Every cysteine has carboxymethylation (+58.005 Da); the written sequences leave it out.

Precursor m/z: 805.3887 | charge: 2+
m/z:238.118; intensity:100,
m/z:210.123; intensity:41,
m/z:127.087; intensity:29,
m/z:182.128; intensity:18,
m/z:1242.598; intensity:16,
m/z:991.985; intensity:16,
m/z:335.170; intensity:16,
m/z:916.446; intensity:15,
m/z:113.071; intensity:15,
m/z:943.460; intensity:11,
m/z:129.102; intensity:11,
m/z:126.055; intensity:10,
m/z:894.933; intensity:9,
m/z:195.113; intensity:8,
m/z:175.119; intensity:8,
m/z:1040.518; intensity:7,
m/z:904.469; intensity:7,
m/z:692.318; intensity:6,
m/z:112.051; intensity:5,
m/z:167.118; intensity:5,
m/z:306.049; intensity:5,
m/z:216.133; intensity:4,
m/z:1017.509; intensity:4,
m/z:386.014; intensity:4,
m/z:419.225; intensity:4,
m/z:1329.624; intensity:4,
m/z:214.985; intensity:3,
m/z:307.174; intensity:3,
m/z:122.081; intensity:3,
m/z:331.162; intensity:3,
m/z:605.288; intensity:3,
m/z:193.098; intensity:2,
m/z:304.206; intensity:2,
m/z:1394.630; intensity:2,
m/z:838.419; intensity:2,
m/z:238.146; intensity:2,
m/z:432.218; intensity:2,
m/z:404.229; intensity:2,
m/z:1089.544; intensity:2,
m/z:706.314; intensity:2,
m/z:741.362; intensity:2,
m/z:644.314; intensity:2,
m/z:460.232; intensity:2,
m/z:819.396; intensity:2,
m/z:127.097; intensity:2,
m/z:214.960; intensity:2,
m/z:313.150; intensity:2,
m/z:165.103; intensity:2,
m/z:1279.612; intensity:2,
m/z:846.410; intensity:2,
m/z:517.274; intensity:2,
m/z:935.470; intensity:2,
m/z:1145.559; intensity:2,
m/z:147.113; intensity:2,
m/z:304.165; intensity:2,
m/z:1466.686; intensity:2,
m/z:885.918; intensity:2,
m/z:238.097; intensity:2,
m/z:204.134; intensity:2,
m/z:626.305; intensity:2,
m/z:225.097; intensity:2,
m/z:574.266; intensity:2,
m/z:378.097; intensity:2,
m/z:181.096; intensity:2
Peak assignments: y1-H2O at 129.102, y1 at 147.113, y2 at 204.134, b2 at 216.133, b3-H2O at 313.150, b3 at 331.162, y5 at 419.225, y7 at 605.288, y8 at 692.318, b6 at 706.314, y10 at 904.469, y13 at 1279.612, y14 at 1394.630
Sequences that fit: {"SKDTCIVISGESGAGK": "strong"}
Mods: only the fixed ones
Molecular formula: C65H112N18O27S
Calculated monoisotopic mass: 1608.7665 Da
Share of listed intensity explained: 11%
Bond coverage: 8 of 15
From protein: Unconventional myosin-Id (MYO1D, F7IG85)
Location: 93-108
Observed mass: 1608.763 Da
Residues the ladder does not order: S1-K2, T4-I6, V7-I8, G10-E11, S12-A14

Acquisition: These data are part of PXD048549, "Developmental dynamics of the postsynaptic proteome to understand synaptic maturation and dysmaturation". The study's record names Callithrix jacchus and Mus musculus. Sample details: health: normal; time: adult; extract: postsynaptic density fraction. Protease for the digest: trypsin. Fragmentation was carried out by HCD, with Q Exactive HF-X as the instrument.